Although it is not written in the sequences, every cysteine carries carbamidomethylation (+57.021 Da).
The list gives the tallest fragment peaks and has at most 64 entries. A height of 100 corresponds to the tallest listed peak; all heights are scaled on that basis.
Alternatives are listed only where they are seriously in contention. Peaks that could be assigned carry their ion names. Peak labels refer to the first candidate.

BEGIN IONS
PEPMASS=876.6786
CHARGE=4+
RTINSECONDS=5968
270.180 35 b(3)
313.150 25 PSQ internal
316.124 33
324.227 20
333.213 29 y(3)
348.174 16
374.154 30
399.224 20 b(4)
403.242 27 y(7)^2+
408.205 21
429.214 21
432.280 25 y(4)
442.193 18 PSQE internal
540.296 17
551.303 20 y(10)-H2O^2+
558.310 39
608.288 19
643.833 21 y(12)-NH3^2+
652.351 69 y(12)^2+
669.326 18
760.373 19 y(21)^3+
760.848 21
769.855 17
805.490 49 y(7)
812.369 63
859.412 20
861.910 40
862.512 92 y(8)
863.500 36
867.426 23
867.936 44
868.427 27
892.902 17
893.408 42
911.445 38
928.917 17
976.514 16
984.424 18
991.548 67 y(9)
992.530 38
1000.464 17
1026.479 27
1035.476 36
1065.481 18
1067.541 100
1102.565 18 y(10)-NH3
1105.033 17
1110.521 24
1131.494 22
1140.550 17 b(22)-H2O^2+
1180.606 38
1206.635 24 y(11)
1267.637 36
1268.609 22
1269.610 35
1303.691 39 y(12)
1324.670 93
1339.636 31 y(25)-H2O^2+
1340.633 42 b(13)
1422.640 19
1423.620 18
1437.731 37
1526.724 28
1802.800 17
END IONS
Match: GLVEPVNVMDNGDGTHTVTYTPSQEGPYIVSVK 0.90
Monoisotopic mass: 3502.6926 Da
Error: -2.1 ppm
Explained intensity: 34%
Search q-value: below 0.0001
Residues the ladder does not order: G1-V3, P5-G12, G14-T21, S23-Q24, P27-I29, S31-K33

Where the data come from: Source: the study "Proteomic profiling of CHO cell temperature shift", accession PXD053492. Source species: Cricetulus griseus. Conditions of this sample: strain: CHO-K1 (monoclonal antibody producing); material: cells; medium: SFM-II; treatment: 37 °C (no shift). Peptides were generated by digestion with trypsin. Acquired on Orbitrap Eclipse with HCD.